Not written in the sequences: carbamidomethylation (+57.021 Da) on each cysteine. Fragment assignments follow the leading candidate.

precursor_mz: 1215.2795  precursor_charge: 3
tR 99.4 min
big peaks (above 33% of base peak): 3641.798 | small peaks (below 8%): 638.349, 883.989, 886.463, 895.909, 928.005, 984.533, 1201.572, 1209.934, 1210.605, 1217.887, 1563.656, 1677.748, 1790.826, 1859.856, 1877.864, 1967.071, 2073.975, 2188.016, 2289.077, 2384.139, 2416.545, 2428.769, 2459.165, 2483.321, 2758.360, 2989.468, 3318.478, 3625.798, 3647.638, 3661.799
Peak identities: y6 at 638.349; y8 at 886.463; y17^2 at 883.989; y19 at 1967.071; y24 at 2483.321; b15 at 1677.748; b16 at 1790.826; b16^2 at 895.909; b17 at 1877.864; b19 at 2073.975; b20 at 2188.016; b21 at 2289.077; b22^2 at 1201.572; b23 at 2459.165; b26 at 2758.360; b17-H2O at 1859.856; b22-H2O at 2384.139; b28-NH3 at 2989.468
Top hit: MYQAVSSEQHSTNTLLSPVNTIGSLVTFYLGASK - 0.90
PTMs: none; Calculated mass: 3642.8240 Da; Precursor mass error: -2.0 ppm; Share of listed intensity explained: 24%; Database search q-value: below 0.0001; Protein: Angiotensinogen (agt, A0A8D0DFR4); Measured neutral mass: 3642.817 Da

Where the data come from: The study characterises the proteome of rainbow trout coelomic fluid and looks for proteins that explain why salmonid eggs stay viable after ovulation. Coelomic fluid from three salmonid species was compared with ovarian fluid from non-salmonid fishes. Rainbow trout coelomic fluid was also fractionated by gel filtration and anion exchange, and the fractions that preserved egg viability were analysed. enzyme=trypsin. Tandem mass spectra were obtained on timsTOF Pro.